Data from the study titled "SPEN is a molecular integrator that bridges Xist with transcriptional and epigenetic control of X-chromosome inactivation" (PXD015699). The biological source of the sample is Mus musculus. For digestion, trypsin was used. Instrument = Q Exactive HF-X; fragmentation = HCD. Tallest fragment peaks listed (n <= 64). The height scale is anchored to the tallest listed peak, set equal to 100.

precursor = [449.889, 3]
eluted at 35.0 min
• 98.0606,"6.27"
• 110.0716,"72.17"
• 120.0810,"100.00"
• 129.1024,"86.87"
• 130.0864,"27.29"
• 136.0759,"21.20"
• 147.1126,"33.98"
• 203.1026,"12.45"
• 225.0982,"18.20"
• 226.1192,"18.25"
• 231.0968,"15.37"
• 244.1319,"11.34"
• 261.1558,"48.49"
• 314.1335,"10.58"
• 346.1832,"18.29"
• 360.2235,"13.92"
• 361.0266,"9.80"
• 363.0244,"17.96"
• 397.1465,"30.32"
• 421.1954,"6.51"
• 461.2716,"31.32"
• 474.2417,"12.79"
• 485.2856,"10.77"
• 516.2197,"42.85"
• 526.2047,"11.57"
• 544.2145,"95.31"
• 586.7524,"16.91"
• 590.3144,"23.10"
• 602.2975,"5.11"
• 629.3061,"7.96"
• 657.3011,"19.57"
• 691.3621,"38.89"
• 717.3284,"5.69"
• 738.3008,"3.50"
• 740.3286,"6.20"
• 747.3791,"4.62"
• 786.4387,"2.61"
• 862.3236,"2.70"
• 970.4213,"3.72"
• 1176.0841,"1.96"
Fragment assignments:
147.1126  y1+ +K
261.1558  y2+ +N
360.2235  y3+ +V
461.2716  y4+ +T
590.3144  y5+ +E
691.3621  y6+ +T
346.1832  y6++
225.0982  b2+ +HS
397.1465  b4+ +DG
544.2145  b5+ +F
657.3011  b6+ +L
129.1024  y1-H2O+
130.0864  y1-NH3+
244.1319  y2-NH3+
786.4387  y7-H2O+
526.2047  b5-H2O+
970.4213  b9-H2O+
516.2197  a5+
629.3061  a6+
203.1026  int. TE-CO
231.0968  int. TE
110.0716  imm. H
120.0810  imm. F
Best match: HSDGFLTETVNK (almost certain, 99%)
Formula: C58H90N16O21; Calculated monoisotopic mass: 1346.6466 Da; Matched intensity: 83%; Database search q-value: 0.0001; Protein: Protein TASOR (Tasor, Q69ZR9); Residues: 777-788; Protein's organism: Mus musculus; Neutral mass: 1346.645 Da; Order not shown by the fragments: H1-S2, D3-G4
Further peaks fit a co-eluting peptide: KVAWFDQQNGR (3+), giving y4+ 474.2417, b4+ 485.2856, y5+ 602.2975, y6+ 717.3284, b6+ 747.3791